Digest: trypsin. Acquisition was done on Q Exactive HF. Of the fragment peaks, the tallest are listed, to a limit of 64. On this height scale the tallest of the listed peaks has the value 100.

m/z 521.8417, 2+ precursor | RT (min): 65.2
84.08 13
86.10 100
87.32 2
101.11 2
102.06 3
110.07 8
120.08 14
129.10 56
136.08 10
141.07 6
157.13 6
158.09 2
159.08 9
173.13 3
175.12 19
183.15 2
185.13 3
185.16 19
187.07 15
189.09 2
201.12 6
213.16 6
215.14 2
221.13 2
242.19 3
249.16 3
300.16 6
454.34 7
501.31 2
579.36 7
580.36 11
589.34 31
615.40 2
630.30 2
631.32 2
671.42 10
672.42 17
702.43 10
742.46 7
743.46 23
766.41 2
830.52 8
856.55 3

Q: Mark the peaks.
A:
175.12: y1
589.34: y5
702.43: y6
830.52: y7
213.16: b2
454.34: b4
158.09: y1-NH3
185.16: a2
242.19: int(LK)
84.08: immonium K-NH3
86.10: immonium L/I
101.11: immonium K
120.08: immonium F

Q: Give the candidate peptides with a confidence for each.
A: VLKLPIFGR, 98%